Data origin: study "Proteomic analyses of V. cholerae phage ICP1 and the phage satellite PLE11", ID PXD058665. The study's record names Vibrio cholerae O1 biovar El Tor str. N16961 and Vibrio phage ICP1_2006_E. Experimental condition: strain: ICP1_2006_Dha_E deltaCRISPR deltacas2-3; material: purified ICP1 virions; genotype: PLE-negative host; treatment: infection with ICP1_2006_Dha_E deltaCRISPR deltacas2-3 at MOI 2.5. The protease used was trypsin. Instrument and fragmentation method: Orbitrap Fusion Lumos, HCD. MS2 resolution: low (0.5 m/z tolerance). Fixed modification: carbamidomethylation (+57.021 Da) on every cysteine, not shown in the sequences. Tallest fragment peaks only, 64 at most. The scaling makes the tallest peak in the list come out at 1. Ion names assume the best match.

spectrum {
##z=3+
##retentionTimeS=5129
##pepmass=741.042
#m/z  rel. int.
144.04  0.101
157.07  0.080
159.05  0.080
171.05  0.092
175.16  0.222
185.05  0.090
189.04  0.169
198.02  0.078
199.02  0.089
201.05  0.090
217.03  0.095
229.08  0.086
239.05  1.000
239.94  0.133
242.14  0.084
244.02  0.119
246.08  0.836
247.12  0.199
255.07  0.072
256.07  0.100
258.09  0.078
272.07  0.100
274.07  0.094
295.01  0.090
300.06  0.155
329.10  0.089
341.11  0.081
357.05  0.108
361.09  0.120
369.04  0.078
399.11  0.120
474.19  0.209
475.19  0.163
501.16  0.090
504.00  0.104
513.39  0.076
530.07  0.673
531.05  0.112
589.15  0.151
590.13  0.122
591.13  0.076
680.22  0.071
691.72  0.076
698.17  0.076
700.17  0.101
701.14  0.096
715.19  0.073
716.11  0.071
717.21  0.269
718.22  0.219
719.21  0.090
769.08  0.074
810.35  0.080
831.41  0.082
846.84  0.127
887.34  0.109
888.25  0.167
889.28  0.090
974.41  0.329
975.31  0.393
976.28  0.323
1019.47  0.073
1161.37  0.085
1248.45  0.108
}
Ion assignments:
m/z 175.16: y1
m/z 246.08: y2
m/z 361.09: y3
m/z 474.19: y4
m/z 589.15: y5
m/z 717.21: y6
m/z 887.34: y8
m/z 217.03: b2
m/z 239.05: b5^2+
m/z 157.07: y1-H2O
m/z 229.08: y2-NH3
m/z 199.02: b2-H2O
m/z 300.06: b3-H2O
m/z 357.05: b4-H2O
m/z 715.19: b8-H2O
m/z 189.04: a2
m/z 974.41: y9 or b10
Interpretation: DTTGTGLSLQSSVSGIQDIDAR
P(correct): 0.90
Monoisotopic mass: 2220.0870 Da
Bond coverage: 9 of 21
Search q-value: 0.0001
Protein: Uncharacterized protein ORF127 (ORF127, F1D1F0)
Precursor neutral mass: 2220.104 Da